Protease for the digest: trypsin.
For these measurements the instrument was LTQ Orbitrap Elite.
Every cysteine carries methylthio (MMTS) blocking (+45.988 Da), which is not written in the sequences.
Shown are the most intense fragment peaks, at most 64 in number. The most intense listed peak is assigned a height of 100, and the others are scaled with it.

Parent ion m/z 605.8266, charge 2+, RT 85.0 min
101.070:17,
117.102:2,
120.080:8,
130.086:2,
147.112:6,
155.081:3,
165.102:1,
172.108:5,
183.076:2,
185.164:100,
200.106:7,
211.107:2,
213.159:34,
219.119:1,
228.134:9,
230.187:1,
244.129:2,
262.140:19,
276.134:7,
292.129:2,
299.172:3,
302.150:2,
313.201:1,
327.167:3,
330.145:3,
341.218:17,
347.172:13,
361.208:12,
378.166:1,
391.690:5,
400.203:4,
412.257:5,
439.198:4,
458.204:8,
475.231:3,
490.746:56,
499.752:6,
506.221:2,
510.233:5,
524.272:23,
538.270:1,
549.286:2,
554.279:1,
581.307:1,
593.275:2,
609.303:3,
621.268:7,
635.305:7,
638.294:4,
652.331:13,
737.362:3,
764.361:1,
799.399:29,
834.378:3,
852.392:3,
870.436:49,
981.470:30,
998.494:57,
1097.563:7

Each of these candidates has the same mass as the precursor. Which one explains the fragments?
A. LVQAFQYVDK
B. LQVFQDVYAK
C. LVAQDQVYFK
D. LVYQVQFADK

LVQAFQYVDK, listed as A. Count of matched b and y ions: 15 for A, 5 for B, 9 for C and 7 for D.

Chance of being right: 99%
Ions assigned: {"y1": 147.112, "y2": 262.140, "y3": 361.208, "y4": 524.272, "y5": 652.331, "y6": 799.399, "y6^2+": 400.203, "y7": 870.436, "y8": 998.494, "y8^2+": 499.752, "y9": 1097.563, "y9^2+": 549.286, "b2": 213.159, "b3": 341.218, "b4": 412.257, "y1-NH3": 130.086, "y2-H2O": 244.129, "y5-NH3": 635.305, "y6-NH3^2+": 391.690, "y8-NH3": 981.470, "y8-H2O^2+": 490.746, "a2": 185.164, "int(VQ)": 228.134, "int(FQ)": 276.134, "int(QY)": 292.129, "int(VQA)": 299.172, "int(QAF)": 347.172, "int(YVD)": 378.166, "int(FQY)": 439.198, "int(QAFQ)": 475.231, "int(QYVD)": 506.221, "int(AFQY)": 510.233, "int(FQYV)": 538.270, "Imm-Q": 101.070, "Imm-F": 120.080}